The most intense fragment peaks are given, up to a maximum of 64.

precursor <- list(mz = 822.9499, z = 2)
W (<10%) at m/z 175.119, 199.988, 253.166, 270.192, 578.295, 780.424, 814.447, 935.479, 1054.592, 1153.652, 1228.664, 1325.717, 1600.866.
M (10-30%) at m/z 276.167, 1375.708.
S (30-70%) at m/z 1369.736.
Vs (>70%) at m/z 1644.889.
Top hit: IRPTLETGSVVTDTR (prob. 90%)
Modified residues: none; Share of listed intensity explained: 91%; Bond coverage: 6 of 14; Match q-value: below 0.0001; Residues whose order the peaks leave open: I1-R2, P3-E6, T7-V10, T12-D13
Assigned peaks: y1 (175.12) | b2-NH3 (253.17) | b2 (270.19) | y2 (276.17) | y9 (935.48) | b10 (1054.59) | b11 (1153.65) | b13 (1369.74) | y13 (1375.71) | precursor (1644.89)

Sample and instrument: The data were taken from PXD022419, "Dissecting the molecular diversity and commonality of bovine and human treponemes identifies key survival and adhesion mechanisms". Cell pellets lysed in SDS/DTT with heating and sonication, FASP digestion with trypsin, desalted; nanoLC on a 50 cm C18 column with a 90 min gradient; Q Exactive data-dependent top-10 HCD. The sample: organism: Treponema phagedenis; material: cell pellet. The protease here was trypsin. Which instrument? Q Exactive.